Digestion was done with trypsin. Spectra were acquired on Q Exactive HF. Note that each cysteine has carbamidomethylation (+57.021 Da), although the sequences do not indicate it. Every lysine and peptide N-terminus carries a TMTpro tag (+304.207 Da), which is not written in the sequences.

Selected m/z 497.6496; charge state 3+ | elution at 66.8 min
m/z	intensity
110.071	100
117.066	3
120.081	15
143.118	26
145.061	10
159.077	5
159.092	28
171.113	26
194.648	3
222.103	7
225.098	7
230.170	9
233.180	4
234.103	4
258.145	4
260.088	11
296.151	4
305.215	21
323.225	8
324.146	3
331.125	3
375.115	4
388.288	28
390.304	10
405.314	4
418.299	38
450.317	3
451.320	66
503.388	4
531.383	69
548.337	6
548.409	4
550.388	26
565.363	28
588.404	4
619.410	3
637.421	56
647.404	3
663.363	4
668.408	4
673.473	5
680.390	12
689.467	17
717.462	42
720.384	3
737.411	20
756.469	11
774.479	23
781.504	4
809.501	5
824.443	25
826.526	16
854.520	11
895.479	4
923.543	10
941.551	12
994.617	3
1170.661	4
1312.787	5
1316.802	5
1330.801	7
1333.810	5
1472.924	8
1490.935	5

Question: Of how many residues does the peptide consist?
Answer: Its length is 7 residues.

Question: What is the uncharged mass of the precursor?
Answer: By the relation M = (m/z − 1.00728) × 3, M is 1489.927 Da.

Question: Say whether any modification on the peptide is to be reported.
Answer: None to report.

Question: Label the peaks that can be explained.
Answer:
imm(H) 110.071
imm(W) 159.092
int. HS 225.098
int. WH-CO 296.151
whole tag 305.215
int. WH 324.146
a1 390.304
b1 418.299
y1 451.320
a2 503.388
b2 531.383
y2 550.388
y3-H2O 619.410
y3 637.421
a3 689.467
b3 717.462
y4-H2O 756.469
y4 774.479
a4 826.526
b4 854.520
b5-H2O 923.543
b5 941.551
precursor 1490.935

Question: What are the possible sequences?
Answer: ILWHSVK
Certainty: 99%
Competing matches: none

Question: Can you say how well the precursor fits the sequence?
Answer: The theoretical m/z is 497.6495, which gives an error of +0.2 ppm.

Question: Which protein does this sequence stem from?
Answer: E3 SUMO-protein ligase RanBP2 (Ranbp2, A0A8I5YC36), residues 2850 to 2856; the same sequence is also encoded elsewhere (other genes: 1).

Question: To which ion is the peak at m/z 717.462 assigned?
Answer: m/z 717.462 is assigned as b3, that is, the first 3 residues (ILW), charge 1+.

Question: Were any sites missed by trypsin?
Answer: There are none.